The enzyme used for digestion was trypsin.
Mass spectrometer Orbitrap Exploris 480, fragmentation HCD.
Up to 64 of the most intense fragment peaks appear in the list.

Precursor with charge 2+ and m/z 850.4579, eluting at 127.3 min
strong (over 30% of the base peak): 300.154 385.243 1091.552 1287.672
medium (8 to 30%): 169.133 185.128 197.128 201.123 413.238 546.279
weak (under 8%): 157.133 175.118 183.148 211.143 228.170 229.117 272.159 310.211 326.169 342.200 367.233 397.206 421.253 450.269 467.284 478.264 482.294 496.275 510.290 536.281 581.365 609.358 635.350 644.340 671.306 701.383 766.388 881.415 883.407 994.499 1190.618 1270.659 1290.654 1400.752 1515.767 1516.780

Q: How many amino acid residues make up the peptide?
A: Number of residues: 15.

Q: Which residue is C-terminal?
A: That is arginine (R).

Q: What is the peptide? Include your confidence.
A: {"LADIPVPIDMVDVFR": "high"}

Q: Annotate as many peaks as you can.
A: 157.13 a2, 169.13 internal-PV-CO, 175.12 y1, 183.15 internal-IP-CO, 185.13 b2, 197.13 internal-PV, 201.12 internal-DI-CO, 211.14 internal-IP, 229.12 internal-DI, 272.16 a3, 300.15 b3, 310.21 internal-IPV, 326.17 internal-DIP, 385.24 a4, 397.21 internal-ADIP, 413.24 b4, 421.25 y3, 482.29 a5, 510.29 b5, 536.28 y4, 546.28 y9²⁺, 581.37 a6, 609.36 b6, 635.35 y5, 644.34 y11²⁺, 671.31 internal-PIDMVD, 766.39 y6, 881.42 y7, 994.50 y8, 1091.55 y9, 1190.62 y10, 1287.67 y11, 1400.75 y12